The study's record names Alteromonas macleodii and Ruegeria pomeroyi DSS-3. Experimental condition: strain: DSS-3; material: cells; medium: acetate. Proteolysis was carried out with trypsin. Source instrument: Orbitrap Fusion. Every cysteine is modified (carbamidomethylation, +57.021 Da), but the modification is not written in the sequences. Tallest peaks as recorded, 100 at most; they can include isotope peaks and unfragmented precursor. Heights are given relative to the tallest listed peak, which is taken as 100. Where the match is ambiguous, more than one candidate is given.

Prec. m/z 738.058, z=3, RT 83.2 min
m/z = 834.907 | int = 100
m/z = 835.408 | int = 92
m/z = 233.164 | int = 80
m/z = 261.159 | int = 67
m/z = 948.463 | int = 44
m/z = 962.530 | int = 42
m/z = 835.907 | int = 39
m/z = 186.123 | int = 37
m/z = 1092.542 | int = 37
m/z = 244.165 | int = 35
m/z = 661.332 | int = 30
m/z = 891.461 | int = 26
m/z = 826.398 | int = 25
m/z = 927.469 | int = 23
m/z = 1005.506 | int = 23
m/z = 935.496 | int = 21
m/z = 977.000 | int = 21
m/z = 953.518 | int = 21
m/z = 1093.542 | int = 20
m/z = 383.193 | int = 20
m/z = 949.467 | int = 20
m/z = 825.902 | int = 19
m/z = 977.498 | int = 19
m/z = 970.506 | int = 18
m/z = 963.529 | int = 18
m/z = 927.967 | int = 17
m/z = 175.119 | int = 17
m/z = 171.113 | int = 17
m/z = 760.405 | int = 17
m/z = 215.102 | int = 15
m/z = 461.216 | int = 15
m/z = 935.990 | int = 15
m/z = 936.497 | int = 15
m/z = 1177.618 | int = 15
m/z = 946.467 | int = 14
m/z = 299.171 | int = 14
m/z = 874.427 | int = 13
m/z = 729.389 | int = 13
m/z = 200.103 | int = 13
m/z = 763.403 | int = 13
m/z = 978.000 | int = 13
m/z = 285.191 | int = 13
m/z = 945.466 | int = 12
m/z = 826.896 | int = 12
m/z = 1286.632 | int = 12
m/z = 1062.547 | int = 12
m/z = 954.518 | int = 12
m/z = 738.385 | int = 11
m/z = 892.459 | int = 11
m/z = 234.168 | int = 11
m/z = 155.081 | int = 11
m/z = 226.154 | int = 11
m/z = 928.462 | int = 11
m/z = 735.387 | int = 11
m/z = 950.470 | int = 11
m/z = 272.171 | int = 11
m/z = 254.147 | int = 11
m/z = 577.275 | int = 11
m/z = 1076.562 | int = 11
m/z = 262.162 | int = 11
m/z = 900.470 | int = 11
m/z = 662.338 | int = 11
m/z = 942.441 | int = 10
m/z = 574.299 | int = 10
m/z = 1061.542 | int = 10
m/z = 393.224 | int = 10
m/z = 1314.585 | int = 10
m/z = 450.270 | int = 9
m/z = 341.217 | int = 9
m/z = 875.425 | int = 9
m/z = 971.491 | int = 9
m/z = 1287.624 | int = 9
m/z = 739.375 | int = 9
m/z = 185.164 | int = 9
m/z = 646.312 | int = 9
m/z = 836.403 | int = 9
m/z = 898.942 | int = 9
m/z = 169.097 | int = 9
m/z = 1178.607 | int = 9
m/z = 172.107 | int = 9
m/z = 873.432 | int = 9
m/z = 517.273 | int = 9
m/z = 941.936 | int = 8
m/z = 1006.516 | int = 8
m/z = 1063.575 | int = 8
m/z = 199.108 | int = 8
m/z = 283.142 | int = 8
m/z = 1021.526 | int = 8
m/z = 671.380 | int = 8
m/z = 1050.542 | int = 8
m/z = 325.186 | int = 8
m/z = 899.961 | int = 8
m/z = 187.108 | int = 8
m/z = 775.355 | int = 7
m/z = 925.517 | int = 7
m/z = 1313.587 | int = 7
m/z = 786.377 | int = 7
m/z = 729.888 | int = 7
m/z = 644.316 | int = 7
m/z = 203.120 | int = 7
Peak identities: 244.165 is y2, 461.216 is y4, 574.299 is y5, 661.332 is y6, 760.405 is y7, 948.463 is y9, 1061.542 is y10, 899.961 is y17++, 935.496 is y18++, 1021.526 is y20++, 171.113 is b2, 671.380 is b7, 953.518 is b10, 226.154 is y2-H2O, 644.316 is y6-NH3, 873.432 is y8-H2O, 874.427 is y8-NH3, 891.461 is y17-NH3++, 254.147 is b3-H2O, 325.186 is b4-H2O, 517.273 is b11-NH3++, 925.517 is a10, 283.142 is internal-PGQ, 662.338 is y6 isotope, 875.425 is y8-NH3 isotope, 900.470 is y17++ isotope, 935.990 is y18++ isotope, 936.497 is y18++ 2nd isotope, 949.467 is y9 isotope, 950.470 is y9 2nd isotope, 954.518 is b10 isotope, 1062.547 is y10 isotope
Top candidate: LGTAATRPGQPTIGMVSLGCPK - very strong, 99%
Modifications: only the fixed ones | Matched intensity: 28% | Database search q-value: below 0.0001 | Protein: Ribosomal protein uS12 methylthiotransferase RimO (rimO, Q5LUV8) | Protein positions: 21-42 | Protein's organism: Ruegeria pomeroyi | Observed mass: 2211.152 Da | Order not fixed by the main ion series: L1-G2, T3-A4, T6-R7, P8-Q10, P11-T12, G14-M15, G19-C20, P21-K22
Apparently also in the isolation window: FLVGKPGLDGHSNGAEQIAFR [z=3] - 175.119 is y1, 261.159 is b2, 393.224 is y3, 763.403 is y6, 1005.506 is y9, 1092.542 is y10